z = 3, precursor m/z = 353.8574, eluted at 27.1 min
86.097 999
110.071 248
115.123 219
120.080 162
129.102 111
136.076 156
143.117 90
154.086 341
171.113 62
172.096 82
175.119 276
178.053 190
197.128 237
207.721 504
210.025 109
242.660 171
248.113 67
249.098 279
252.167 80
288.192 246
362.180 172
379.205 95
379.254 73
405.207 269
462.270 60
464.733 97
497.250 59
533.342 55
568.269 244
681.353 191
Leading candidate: LQHLYTER (prob. 0.98)
Modified residues: none | Formula: C47H74N14O14 | Monoisotopic mass: 1058.5509 Da | From protein: GGDEF domain-containing protein (RAM_42285, A0A9R0P604) | Location: 281-288 | Taxon: Amycolatopsis mediterranei | Measured neutral mass: 1058.550 Da | Order not shown by the fragments: L1-H3, T6-E7
Fragment matches:
86.097	immonium L/I
110.071	immonium H
136.076	immonium Y
175.119	y_1
362.180	b_3-NH3
379.205	b_3
405.207	y_3
464.733	y_7-H2O++
568.269	y_4
681.353	y_5

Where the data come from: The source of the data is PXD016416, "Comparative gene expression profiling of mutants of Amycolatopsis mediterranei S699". Organism: Amycolatopsis mediterranei S699. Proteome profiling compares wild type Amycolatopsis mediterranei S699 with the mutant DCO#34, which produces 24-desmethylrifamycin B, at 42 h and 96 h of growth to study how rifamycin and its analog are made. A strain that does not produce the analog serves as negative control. The digestion used trypsin. Source instrument: Q Exactive.